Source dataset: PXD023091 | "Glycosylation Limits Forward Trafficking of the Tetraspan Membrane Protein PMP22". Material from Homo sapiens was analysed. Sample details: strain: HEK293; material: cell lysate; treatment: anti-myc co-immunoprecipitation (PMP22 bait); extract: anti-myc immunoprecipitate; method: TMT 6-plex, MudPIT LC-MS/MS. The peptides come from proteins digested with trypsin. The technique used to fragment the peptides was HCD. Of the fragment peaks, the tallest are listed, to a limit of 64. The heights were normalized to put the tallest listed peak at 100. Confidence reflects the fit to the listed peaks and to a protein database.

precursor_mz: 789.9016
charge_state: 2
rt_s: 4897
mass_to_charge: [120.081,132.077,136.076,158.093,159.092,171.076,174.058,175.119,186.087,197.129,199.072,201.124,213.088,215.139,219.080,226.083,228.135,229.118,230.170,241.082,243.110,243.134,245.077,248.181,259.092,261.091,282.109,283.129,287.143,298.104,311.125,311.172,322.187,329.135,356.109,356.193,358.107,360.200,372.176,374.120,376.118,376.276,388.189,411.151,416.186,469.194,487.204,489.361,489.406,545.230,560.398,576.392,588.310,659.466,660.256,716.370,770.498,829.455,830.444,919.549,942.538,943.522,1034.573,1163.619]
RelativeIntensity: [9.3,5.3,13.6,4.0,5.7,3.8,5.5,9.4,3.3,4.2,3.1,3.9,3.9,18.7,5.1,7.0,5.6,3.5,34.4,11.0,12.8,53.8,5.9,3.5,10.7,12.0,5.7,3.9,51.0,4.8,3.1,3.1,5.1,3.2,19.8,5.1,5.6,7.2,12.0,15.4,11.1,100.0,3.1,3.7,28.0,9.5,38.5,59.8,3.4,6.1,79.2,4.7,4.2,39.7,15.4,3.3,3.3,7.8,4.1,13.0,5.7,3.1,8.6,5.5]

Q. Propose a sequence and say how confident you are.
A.
- (+42.01)-MLEEDMEVAIK(+229.16) (very strong)

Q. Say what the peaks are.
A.
376.276,y1
560.398,y3
489.361,y2
243.134,internal LE
287.143,b2
659.466,y4
487.204,internal LEED
230.170,cleaved tag
416.186,b3
356.109,internal EED-H2O
215.139,internal LE-CO
374.120,internal EED
660.256,b5
919.549,y6
261.091,internal ME
372.176,internal LEE
376.118,internal EDM
241.082,internal EE-H2O
259.092,internal EE
1034.573,y7
545.230,b4
245.077,internal ED
358.107,internal EDM-H2O
174.058,b1
1163.619,y8
201.124,internal EV-CO
229.118,internal EV
770.498,y5-H2O
388.189,a3

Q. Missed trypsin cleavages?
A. Count: 0.